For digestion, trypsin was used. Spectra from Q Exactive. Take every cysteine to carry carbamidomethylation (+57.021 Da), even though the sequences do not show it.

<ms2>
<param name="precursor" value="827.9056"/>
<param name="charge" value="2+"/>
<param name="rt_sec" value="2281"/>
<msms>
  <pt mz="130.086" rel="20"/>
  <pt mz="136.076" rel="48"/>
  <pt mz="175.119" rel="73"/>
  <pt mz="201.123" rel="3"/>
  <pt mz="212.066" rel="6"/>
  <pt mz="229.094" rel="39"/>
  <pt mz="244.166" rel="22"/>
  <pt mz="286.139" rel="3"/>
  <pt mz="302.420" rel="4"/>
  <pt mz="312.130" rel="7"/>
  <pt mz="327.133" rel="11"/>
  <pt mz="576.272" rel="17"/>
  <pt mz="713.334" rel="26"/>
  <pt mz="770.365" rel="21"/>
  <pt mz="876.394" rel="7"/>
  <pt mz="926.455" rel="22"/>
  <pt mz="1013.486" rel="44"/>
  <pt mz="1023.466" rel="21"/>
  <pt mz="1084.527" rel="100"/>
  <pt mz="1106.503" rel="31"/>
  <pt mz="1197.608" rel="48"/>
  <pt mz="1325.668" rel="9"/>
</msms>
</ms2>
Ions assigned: 175.119 [y1], 770.365 [y6], 926.455 [y8], 1013.486 [y9], 1084.527 [y10], 1197.608 [y11], 1325.668 [y12], 229.094 [b2], 212.066 [b2-17], 312.130 [b3-18], 201.123 [int VT], 136.076 [Y immonium]
Best candidate: NNTQIASGVTETTYR
P(correct): 99%
Mods: none; Chemical formula: C68H111N21O27; Calculated monoisotopic mass: 1653.7958 Da; Error: +0.5 ppm; Explained intensity: 72%; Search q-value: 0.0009; Neutral mass: 1653.797 Da